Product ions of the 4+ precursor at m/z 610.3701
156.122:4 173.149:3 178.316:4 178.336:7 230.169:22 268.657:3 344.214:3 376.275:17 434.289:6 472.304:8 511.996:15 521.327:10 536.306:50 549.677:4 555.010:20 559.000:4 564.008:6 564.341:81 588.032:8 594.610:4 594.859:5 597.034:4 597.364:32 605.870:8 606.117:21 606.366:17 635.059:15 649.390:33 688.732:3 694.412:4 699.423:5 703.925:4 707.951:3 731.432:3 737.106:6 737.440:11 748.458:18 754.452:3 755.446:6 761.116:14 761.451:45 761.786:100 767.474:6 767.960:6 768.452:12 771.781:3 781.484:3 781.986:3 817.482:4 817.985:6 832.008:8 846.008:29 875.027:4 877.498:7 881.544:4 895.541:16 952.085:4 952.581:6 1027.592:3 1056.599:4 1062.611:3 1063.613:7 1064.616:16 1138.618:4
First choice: [TMT6plex]-NLK[TMT6plex]K[TMT6plex]ENFEVLC[Carbamidomethyl]K[TMT6plex]
P(correct): 0.99
Mods: a TMT 6/10/11-plex tag on the N-terminus, a TMT 6/10/11-plex tag on K3, a TMT 6/10/11-plex tag on K4, carbamidomethylation on C11 and a TMT 6/10/11-plex tag on K12; Molecular formula: C99[13C]16H192N22[15N]4O28S; Calculated mass: 2437.4538 Da; Error: -1.0 ppm; Explained intensity: 53%; Cleavages seen: 8 of 11; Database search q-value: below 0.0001; Protein's organism: Bos taurus
Fragment matches: 564.341 b8+++; 536.306 y2; 649.390 y3; 597.364 b9+++; 846.008 b8++; 230.169 whole tag; 606.117 precursor-NH3++++; 748.458 y4; 376.275 y1; 606.366 precursor-NH3++++ M+1; 895.541 b9++; 635.059 b10+++; 521.327 b7+++; 472.304 b6+++; 605.870 precursor-H2O++++; 877.498 y5; 434.289 b5+++; 952.581 b10++ M+1; 952.085 b10++; 1138.618 y7; 731.432 y4-NH3; 781.986 b7++ M+1; 707.951 b6++; 344.214 b1; 268.657 y2++; 781.484 b7++

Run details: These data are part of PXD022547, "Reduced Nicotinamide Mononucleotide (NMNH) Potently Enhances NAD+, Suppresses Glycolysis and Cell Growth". The sample originates from Homo sapiens. Conditions of this sample: material: cultured cells. The digest was prepared with trypsin. The spectra come from Orbitrap Fusion Lumos, and fragmentation was by HCD.